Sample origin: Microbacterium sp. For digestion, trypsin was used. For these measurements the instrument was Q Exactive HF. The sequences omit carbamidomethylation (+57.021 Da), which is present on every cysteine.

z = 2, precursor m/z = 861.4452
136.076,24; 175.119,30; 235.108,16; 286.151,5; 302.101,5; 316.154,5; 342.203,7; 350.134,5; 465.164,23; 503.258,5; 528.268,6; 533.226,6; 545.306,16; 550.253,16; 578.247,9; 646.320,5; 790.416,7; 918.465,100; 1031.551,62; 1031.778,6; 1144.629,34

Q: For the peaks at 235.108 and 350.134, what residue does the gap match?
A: A gap of 115.026 fits aspartate (D), residue mass 115.027.

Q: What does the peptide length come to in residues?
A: Residues: 16.

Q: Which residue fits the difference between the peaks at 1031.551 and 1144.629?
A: The distance between the peaks is 113.078, which fits the residue mass of leucine or isoleucine (L/I), 113.084.

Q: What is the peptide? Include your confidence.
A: YADDILIGASSIEQAR, strong, 90%

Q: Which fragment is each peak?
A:
| m/z | ion |
|---|---|
| 136.076 | Imm-Y |
| 175.119 | y1 |
| 235.108 | b2 |
| 302.101 | int. ADD |
| 342.203 | int. DIL |
| 350.134 | b3 |
| 465.164 | b4 |
| 503.258 | y4 |
| 550.253 | a5 |
| 578.247 | b5 |
| 790.416 | y7 |
| 918.465 | y9 |
| 1031.551 | y10 |
| 1144.629 | y11 |